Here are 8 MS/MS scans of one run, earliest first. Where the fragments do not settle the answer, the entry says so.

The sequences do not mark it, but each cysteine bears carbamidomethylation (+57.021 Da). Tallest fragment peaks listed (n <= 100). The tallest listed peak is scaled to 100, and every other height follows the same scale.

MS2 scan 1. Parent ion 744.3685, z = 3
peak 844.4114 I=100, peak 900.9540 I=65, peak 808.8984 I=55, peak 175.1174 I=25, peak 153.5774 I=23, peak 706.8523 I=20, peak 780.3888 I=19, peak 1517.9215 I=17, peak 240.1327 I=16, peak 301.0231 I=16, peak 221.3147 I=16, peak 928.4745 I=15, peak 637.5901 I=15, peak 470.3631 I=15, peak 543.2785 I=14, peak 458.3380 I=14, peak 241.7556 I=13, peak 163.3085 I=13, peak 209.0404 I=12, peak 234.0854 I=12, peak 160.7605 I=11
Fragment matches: 844.41 [y7+] | 900.95 [y17++] | 808.90 [y15++] | 175.12 [y1+] | 706.85 [y13++] | 780.39 [y14++] | 543.28 [b5+]
Match: GN[+0.9840]EKLAGFGGLGQRPNPMTER via the M+1 peak - 0.90
PTMs: deamidation on N2
Backbone bonds with an ion: 7 of 20
From protein: Uncharacterized protein (NITMOv2_1768, A0A0K2GB67)
Taxon: Nitrospira moscoviensis
Measured neutral mass: 2230.084 Da (M+1 peak)

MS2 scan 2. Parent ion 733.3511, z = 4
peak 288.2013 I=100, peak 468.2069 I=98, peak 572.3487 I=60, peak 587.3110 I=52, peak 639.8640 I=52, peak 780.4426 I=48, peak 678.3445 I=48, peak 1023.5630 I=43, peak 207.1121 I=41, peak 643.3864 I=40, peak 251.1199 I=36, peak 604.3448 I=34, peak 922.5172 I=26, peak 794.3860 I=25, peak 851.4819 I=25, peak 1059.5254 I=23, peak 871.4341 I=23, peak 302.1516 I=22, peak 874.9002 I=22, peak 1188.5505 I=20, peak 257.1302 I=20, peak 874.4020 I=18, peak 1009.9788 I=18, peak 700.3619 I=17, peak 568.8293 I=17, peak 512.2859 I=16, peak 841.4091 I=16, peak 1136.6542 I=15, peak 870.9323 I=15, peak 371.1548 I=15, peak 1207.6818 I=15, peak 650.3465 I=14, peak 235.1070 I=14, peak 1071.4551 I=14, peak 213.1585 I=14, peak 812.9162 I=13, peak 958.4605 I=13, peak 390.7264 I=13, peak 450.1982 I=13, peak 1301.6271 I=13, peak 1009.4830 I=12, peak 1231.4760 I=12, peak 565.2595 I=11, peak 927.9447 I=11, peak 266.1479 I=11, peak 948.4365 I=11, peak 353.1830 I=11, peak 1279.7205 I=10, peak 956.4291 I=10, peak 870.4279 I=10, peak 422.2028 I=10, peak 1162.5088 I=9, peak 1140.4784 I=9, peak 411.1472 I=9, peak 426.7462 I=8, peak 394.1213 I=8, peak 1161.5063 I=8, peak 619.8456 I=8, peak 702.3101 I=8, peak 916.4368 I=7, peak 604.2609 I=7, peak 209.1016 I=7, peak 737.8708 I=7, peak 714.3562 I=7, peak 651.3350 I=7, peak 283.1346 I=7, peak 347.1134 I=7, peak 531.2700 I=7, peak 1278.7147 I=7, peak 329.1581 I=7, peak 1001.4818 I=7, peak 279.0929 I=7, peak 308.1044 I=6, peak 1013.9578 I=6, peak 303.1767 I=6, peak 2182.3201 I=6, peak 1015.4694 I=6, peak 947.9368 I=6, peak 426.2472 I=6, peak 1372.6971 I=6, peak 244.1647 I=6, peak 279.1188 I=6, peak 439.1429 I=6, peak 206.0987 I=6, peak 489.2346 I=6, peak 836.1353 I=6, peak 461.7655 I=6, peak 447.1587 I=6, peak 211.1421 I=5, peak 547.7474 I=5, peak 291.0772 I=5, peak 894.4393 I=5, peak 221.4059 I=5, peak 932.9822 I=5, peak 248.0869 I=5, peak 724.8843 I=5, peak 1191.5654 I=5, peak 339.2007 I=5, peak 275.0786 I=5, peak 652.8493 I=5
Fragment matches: 468.21 [internal PPASD] | 572.35 [y5+] | 639.86 [y13++] | 780.44 [y7+] | 1023.56 [y10+] | 207.11 [a2+] | 643.39 [y6+] | 604.34 [y12++] | 922.52 [y9+] | 851.48 [y8+] | 871.43 [y16++ M+2] | 1009.98 [y18++ M+1] | 568.83 [y11++] | 512.29 [y10++] | 1136.65 [y11+] | 870.93 [y16++ M+1] | 371.15 [internal PASD] | 1207.68 [y12+] | 235.11 [b2+] | 812.92 [y15++] | 390.73 [y7++] | 1009.48 [y18++] | 565.26 [internal PPASDP] | 927.94 [y17++] | 266.15 [internal PPA] | 353.18 [internal PPAS] | 1279.72 [y13+ M+1] | 870.43 [y16++] | 426.75 [y8++ M+1] | 394.12 [internal YDD] | 702.31 [b7+] | 604.26 [internal PIYDD] | 1278.71 [y13+] | 329.16 [internal WAA] | 426.25 [y8++] | 489.23 [internal DPIY] | 461.77 [y9++] | 894.44 [b9-H2O+]
Match: AYPPASDPIYDDCWAALTAAHAPATKR via the M+1 peak - 0.99
PTMs: only the fixed ones
Backbone bonds with an ion: 15 of 26
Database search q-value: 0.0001
From protein: Uncharacterized protein (NITMOv2_4591, A0A0K2GJ39)
Taxon: Nitrospira moscoviensis
Measured neutral mass: 2929.375 Da (M+1 peak)

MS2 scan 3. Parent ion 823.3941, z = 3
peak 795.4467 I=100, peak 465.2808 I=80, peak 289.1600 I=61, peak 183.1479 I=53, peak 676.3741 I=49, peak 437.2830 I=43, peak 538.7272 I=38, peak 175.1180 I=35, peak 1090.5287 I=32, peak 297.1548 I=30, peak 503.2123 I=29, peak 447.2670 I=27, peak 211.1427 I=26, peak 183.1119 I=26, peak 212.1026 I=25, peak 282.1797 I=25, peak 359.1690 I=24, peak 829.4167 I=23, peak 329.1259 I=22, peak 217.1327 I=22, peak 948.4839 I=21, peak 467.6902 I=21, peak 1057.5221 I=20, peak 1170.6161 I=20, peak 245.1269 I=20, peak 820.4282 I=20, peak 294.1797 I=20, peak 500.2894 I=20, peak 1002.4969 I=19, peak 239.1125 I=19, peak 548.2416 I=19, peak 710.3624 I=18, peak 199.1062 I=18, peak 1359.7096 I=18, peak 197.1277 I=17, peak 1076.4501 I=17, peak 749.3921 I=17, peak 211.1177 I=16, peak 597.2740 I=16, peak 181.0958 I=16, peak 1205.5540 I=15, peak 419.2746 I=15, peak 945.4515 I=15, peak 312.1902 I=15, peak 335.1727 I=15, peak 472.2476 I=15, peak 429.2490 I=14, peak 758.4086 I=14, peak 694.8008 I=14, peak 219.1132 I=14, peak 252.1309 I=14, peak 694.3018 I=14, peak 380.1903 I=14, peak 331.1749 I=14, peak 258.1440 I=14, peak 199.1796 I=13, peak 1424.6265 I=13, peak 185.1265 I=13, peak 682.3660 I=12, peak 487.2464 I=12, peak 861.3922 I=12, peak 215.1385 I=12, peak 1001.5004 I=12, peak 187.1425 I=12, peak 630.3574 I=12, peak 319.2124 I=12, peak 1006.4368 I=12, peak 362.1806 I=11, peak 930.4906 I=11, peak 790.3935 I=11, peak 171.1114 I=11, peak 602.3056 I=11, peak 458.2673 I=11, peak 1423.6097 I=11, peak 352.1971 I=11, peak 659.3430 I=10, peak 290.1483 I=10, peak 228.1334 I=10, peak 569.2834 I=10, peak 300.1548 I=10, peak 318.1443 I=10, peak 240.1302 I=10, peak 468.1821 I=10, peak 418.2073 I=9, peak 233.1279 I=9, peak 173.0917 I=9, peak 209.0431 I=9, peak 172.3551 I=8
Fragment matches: 538.73 [b10++] | 175.12 [y1+] | 503.21 [b9++] | 948.48 [y8+] | 467.69 [b8++] | 245.13 [y4++] | 820.43 [y7+] | 1076.45 [b10+] | 749.39 [y6+] | 694.80 [b13-NH3++] | 694.30 [b13-H2O++] | 930.49 [y8-H2O+]
Match: RHDHGDTDAAIDTLQAFLEQGR via the M+2 peak - 0.90
PTMs: none
Backbone bonds with an ion: 8 of 21
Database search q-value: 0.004
From protein: Uncharacterized protein (NITMOv2_1432, A0A0K2GAE9)
Taxon: Nitrospira moscoviensis
Measured neutral mass: 2467.160 Da (M+2 peak)

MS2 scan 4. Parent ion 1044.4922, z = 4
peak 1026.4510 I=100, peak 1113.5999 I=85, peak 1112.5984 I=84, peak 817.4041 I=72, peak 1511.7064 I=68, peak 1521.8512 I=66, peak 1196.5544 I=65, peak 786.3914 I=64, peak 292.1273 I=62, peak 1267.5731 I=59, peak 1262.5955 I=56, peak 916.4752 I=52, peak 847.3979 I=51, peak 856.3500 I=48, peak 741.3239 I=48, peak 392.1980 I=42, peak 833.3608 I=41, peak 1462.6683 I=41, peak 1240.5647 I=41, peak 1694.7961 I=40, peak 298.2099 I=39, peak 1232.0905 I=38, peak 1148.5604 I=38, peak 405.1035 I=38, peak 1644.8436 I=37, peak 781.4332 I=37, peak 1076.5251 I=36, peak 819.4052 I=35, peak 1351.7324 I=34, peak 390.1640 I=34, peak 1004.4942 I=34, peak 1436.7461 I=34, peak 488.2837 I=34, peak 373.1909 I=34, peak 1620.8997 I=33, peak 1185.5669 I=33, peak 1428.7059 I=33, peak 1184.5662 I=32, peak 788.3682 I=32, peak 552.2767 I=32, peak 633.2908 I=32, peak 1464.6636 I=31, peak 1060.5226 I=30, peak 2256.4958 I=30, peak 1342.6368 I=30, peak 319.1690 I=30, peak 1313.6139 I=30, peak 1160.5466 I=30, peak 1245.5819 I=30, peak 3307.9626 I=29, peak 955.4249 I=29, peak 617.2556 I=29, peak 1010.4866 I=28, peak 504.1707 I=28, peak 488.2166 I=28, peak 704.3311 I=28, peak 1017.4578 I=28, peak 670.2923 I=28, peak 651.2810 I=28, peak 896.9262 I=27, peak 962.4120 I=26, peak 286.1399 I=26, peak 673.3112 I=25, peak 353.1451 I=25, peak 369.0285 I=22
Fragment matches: 1262.60 [y12+] | 847.40 [y16++] | 781.43 [y8+] | 1004.49 [y29+++] | 488.28 [y5+] | 1342.64 [b39+++] | 1313.61 [y25++] | 1245.58 [y12-NH3+] | 617.26 [b5+] | 1010.49 [y10+] | 896.93 [y17++]
Match: IEDCVIGGSETTGVQFADSQATLVGNFIHDNDHGVNVAGK via the M+3 peak - 0.65 or IEDCVIGGSETTGVQFADSQATLVGN[+0.9840]FIHDNDHGVNVAGK via the M+2 peak - 0.20 or none of these - 0.15
Either deamidation, or the instrument picked a heavier isotope.
From protein: Right handed beta helix domain-containing protein (NITMOv2_0994, A0A0K2G8Y9)
Taxon: Nitrospira moscoviensis
Measured neutral mass: 4173.940 Da (M+3 peak)

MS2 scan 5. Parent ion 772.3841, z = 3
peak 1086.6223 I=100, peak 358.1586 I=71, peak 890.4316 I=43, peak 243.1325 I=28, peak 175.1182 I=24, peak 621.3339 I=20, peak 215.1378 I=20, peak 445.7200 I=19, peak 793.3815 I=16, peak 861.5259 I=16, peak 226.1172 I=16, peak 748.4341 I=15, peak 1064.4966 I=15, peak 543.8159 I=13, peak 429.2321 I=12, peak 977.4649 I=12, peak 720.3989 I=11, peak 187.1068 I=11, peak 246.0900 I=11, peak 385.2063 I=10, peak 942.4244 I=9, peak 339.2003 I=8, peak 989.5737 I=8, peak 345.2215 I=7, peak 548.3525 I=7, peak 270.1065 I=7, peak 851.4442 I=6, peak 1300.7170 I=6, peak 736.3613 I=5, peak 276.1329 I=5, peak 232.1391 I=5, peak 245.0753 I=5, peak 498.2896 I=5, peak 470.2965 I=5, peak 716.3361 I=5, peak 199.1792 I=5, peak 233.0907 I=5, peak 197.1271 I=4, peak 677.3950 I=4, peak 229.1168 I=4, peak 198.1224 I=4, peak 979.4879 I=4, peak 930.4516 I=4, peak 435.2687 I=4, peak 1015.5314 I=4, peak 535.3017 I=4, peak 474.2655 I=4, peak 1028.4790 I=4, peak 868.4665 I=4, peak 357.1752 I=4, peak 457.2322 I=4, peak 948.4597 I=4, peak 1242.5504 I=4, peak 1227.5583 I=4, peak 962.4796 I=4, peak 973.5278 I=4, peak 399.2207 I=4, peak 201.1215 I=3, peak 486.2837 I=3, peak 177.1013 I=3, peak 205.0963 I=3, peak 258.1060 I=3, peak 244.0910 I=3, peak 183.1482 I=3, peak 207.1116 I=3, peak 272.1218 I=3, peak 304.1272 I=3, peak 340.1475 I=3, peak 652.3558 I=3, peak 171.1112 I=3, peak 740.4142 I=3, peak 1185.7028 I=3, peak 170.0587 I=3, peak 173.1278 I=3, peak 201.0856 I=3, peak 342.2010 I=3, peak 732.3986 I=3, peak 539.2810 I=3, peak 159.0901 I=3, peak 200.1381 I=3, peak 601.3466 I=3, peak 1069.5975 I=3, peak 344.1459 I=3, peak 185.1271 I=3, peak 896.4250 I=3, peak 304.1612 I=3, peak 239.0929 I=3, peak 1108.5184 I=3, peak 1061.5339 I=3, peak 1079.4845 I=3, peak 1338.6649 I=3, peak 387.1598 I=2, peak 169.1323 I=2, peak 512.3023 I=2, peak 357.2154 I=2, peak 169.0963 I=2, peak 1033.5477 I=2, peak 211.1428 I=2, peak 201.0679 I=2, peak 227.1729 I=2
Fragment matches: 890.43 [y8+] | 175.12 [y1+] | 621.33 [y5+] | 445.72 [y8++] | 793.38 [y7+] | 1064.50 [y10+] | 977.46 [y9+] | 385.21 [b4+] | 345.22 [y3+] | 270.11 [internal PGD] | 736.36 [y6+] | 276.13 [internal AGF] | 498.29 [b5+] | 470.30 [a5+] | 474.27 [y4+] | 868.47 [b9+] | 1227.56 [y11+] | 258.11 [internal EAG] | 272.12 [internal GVD] | 171.11 [b2+] | 740.41 [b7+] | 342.20 [internal DII]
Match: LGVDIIEAGFAYSSPGDFEAVR via the M+2 peak - 0.99
PTMs: none
Backbone bonds with an ion: 15 of 21
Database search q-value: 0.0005
From protein: 2-isopropylmalate synthase (leuA, A0A0K2G8K3)
Taxon: Nitrospira moscoviensis
Measured neutral mass: 2314.130 Da (M+2 peak)

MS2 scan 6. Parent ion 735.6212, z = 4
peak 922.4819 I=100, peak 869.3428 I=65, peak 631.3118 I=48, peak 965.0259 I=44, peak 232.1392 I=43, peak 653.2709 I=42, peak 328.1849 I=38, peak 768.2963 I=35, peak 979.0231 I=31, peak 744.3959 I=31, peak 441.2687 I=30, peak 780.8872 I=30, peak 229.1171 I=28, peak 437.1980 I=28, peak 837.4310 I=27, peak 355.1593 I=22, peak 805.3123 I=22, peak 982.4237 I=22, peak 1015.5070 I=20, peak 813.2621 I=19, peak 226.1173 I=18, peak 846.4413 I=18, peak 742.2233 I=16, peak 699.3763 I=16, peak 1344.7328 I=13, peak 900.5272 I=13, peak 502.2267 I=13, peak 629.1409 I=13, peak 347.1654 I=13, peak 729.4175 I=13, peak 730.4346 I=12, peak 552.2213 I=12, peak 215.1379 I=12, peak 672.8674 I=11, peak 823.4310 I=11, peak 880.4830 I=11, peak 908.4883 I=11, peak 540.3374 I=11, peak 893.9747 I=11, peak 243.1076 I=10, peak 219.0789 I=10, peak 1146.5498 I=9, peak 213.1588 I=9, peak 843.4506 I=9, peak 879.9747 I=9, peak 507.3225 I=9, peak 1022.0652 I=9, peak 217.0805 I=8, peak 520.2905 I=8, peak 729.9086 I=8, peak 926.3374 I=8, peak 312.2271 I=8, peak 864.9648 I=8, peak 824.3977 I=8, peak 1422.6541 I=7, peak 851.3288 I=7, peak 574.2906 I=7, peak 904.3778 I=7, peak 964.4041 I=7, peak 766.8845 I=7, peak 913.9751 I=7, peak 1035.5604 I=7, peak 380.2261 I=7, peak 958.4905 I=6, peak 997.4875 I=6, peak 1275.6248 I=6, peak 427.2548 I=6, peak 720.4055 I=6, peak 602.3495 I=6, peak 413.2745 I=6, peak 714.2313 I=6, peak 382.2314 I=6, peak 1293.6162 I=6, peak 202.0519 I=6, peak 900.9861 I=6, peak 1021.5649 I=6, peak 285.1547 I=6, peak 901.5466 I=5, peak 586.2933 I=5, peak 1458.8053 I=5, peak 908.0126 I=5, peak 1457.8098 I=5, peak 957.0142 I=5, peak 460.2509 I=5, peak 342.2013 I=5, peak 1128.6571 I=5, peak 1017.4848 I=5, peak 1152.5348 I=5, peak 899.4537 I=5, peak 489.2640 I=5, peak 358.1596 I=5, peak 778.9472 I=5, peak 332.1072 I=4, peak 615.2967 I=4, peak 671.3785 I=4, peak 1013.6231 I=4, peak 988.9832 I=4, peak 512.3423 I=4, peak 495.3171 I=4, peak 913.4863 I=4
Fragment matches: 922.48 [b17++] | 869.34 [y7+] | 653.27 [y5+] | 768.30 [y6+] | 979.02 [b18++] | 780.89 [b14++] | 437.20 [y3+] | 837.43 [b15++] | 982.42 [y8+] | 846.44 [b8+] | 699.38 [b7+] | 552.22 [y4+] | 893.97 [b16++] | 851.33 [y7-H2O+] | 913.98 [b17-NH3++] | 1035.56 [b19++] | 997.49 [y17++] | 1275.62 [b12+] | 586.29 [b6+] | 1152.53 [y10+] | 332.11 [internal DTD] | 671.38 [a7+] | 913.49 [b17-H2O++]
Match: DRGIGSLFVTNDREIIGILTDTDMMR via the M+1 peak - 0.99
PTMs: none
Backbone bonds with an ion: 15 of 25
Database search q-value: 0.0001
From protein: CBS domain-containing protein (NITMOv2_1775, A0A0K2GB69)
Taxon: Nitrospira moscoviensis
Measured neutral mass: 2938.456 Da (M+1 peak)

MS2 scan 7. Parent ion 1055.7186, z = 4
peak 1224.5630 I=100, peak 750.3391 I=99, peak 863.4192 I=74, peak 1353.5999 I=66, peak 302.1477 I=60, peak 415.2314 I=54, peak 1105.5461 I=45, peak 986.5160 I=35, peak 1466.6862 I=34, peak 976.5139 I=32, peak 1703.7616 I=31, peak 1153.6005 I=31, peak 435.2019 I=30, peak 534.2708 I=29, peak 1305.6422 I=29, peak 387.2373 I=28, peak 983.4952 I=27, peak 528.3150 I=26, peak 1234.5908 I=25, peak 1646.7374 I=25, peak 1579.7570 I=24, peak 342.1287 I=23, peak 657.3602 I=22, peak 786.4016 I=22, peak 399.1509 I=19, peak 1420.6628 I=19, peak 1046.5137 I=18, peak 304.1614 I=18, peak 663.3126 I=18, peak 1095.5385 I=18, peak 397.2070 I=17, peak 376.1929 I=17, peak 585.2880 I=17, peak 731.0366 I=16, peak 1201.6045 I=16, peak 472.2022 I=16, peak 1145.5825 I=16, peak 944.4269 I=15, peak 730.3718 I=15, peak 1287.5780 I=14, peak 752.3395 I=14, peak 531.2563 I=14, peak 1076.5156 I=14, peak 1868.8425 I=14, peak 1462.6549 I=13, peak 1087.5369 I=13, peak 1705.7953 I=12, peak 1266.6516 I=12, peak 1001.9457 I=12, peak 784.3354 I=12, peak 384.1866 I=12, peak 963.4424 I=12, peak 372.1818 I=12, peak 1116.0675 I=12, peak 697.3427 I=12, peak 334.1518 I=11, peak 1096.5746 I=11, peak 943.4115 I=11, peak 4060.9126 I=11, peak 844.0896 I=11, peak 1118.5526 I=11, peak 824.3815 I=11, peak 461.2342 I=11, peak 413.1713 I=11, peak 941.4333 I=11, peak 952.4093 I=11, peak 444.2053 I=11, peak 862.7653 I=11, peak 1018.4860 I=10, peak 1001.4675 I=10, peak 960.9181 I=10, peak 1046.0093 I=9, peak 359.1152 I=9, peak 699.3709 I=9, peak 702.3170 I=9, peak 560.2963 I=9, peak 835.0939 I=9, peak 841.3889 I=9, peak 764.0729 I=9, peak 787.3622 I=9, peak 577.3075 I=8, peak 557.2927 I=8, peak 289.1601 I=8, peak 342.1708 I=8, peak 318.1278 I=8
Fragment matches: 750.34 [y6+] | 863.42 [y7+] | 302.15 [a3+] | 1105.55 [y9+] | 976.51 [y8+] | 1703.76 [y15+] | 435.20 [y3+] | 534.27 [y4+] | 1305.64 [y11+] | 1234.59 [y10+] | 1646.74 [y14+] | 342.13 [internal PED] | 399.15 [internal GPED] | 1420.66 [y12+] | 304.16 [y2+] | 663.31 [y5+] | 1087.54 [y9-H2O+] | 1001.95 [b20-NH3++] | 952.41 [b19-NH3++] | 1001.47 [b20-H2O++] | 960.92 [b19++] | 702.32 [y12-NH3++]
Match: NQSDGSSITNTVGHNGTYSVFWYGPEDAEEILSEVMER via the M+1 peak - 0.45 or NQSDGSSITNTVGHN[+0.9840]GTYSVFWYGPEDAEEILSEVMER - 0.30 or NQSDGSSITN[+0.9840]TVGHNGTYSVFWYGPEDAEEILSEVMER - 0.05 or N[+0.9840]QSDGSSITNTVGHNGTYSVFWYGPEDAEEILSEVMER - 0.05 or none of these - 0.15
Either deamidation, or the instrument picked a heavier isotope.
From protein: Lipoprotein (NITMOv2_1176, A0A0K2GAH5)
Taxon: Nitrospira moscoviensis
Measured neutral mass: 4218.845 Da (M+1 peak)

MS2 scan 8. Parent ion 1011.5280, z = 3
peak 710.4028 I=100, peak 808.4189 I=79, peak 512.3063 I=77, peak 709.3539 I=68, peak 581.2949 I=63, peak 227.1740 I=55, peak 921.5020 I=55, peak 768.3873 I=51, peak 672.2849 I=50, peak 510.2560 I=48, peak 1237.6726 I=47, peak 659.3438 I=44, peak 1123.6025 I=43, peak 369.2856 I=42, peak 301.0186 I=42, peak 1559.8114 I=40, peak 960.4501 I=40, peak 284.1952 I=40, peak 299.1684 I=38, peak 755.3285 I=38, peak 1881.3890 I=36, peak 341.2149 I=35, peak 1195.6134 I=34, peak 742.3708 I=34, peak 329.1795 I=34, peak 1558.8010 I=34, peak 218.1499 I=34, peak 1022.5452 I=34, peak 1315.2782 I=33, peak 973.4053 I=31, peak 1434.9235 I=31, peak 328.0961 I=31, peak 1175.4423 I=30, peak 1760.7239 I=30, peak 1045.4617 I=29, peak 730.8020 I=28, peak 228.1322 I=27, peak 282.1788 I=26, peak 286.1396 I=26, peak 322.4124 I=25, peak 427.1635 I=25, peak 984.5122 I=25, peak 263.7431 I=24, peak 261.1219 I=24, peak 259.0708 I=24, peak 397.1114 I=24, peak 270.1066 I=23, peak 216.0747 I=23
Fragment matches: 710.40 [b7+] | 808.42 [y7+] | 512.31 [b5+] | 709.35 [y6+] | 581.29 [y5+] | 227.17 [b2+] | 921.50 [y8+] | 510.26 [y4+] | 1123.60 [y10+] | 284.20 [b3+] | 299.17 [internal VQA] | 341.21 [internal LVQ] | 1195.61 [b12+] | 329.18 [y3-H2O+] | 218.15 [y2+] | 1022.55 [y9+] | 228.13 [internal VQ] | 286.14 [internal GLD]
Match: LIGLDPTPGTTEADTAELLTTLVQAYEAK via the M+1 peak - 0.90
PTMs: none
Backbone bonds with an ion: 13 of 28
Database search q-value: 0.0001
From protein: Putative transcription regulator with HTH domain (NITMOv2_4357, A0A0K2GIE3)
Taxon: Nitrospira moscoviensis
Measured neutral mass: 3031.562 Da (M+1 peak)

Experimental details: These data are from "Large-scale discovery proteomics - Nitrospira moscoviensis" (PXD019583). The specimen is from Nitrospira moscoviensis. Recorded for this sample: run type: fraction series; strain: M-1; genome: NZ_CP011801.1; material: cells; medium: NOB mineral salts medium with nitrite; setting: membrane bioreactor, steady state; extract: soluble protein fraction, high pH reversed-phase fractionated; fraction: high pH fraction 6. Proteins were subjected to digestion with trypsin. Note that the instrument was Q Exactive.